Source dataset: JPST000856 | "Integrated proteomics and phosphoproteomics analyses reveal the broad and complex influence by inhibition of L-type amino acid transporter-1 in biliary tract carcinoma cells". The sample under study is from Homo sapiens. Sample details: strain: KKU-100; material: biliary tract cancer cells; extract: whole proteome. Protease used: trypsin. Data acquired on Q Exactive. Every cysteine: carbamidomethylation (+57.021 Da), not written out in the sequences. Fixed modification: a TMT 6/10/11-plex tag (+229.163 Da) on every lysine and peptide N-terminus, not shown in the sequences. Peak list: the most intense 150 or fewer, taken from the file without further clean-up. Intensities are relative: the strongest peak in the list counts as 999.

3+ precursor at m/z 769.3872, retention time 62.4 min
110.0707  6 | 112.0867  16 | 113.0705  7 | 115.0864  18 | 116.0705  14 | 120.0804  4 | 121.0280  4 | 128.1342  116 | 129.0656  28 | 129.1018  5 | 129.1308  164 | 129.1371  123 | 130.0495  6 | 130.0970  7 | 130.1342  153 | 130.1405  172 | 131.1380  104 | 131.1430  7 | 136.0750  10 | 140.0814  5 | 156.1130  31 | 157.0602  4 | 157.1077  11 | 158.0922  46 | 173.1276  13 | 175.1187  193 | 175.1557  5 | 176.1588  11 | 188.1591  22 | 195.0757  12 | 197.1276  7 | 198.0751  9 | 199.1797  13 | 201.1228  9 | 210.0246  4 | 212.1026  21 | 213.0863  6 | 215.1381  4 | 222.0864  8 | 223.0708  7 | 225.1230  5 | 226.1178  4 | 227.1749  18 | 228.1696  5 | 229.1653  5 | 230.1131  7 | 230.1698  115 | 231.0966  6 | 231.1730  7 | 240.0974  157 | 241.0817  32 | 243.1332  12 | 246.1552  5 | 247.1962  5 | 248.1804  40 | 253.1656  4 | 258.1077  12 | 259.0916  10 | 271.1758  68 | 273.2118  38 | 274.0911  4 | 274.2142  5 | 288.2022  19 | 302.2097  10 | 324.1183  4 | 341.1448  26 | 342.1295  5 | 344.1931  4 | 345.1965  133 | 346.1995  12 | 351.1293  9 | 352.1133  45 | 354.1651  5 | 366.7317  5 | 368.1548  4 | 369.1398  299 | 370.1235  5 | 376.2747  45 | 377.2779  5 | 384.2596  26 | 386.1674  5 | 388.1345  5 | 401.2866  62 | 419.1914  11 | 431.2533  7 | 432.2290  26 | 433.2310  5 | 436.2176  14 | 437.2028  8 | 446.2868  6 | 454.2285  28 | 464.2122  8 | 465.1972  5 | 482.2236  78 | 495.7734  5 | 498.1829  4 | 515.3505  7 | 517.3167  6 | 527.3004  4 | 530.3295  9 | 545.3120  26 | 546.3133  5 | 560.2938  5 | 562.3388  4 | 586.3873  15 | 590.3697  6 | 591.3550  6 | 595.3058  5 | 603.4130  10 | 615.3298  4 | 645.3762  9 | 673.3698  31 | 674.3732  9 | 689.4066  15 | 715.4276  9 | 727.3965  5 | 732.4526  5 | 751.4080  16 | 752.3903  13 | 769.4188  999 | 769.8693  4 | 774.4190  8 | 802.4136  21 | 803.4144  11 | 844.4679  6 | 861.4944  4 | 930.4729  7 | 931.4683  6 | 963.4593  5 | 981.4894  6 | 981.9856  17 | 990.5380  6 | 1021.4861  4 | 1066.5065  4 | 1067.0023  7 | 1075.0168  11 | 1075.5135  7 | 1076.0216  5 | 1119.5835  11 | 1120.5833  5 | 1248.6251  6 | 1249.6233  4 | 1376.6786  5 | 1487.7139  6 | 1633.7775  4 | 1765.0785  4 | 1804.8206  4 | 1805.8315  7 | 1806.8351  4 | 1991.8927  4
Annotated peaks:
- y1, 376.27
- y3, 603.41
- y3++, 302.21
- y4, 732.45
- y4++, 366.73
- y5, 861.49
- y5++, 431.25
- y6, 990.54
- y6++, 495.77
- y7, 1119.58
- y7++, 560.29
- y8, 1248.63
- y9, 1376.68
- y11, 1633.78
- y14++, 981.49
- b1, 345.20
- b2, 432.23
- b3, 545.31
- b4, 673.37
- b5, 802.41
- b6, 930.47
- y2-NH3, 515.35
- y3-NH3, 586.39
- y4-NH3, 715.43
- y5-NH3, 844.47
- y10-NH3, 1487.71
- b3-H2O, 527.30
- a3, 517.32
- a4, 645.38
- a5, 774.42
- Imm-R-NH3, 112.09
- cleaved tag, 230.17
- tag reporter, 128.13
- tag reporter, 129.13
- tag reporter, 129.14
- tag reporter, 130.13
- tag reporter, 130.14
- tag reporter, 131.14
- tag reporter, 131.14
- cleaved tag isotope, 231.17
- b1 isotope, 346.20
- y1 isotope, 377.28
- b2 isotope, 433.23
- b3 isotope, 546.31
- b4 isotope, 674.37
- b5 isotope, 803.41
- b6 isotope, 931.47
- y7 isotope, 1120.58
- y8 isotope, 1249.62
Proposed peptide: N(deam)SLQEQQEEEEEARK (near certain)
Matched intensity: 34% | Cleavages seen: 13 of 14 | Protein: Myosin-10 (MYH10, P35580) | Species: Homo sapiens | Measured neutral mass: 2305.140 Da | Residues whose order the peaks leave open: A13-R14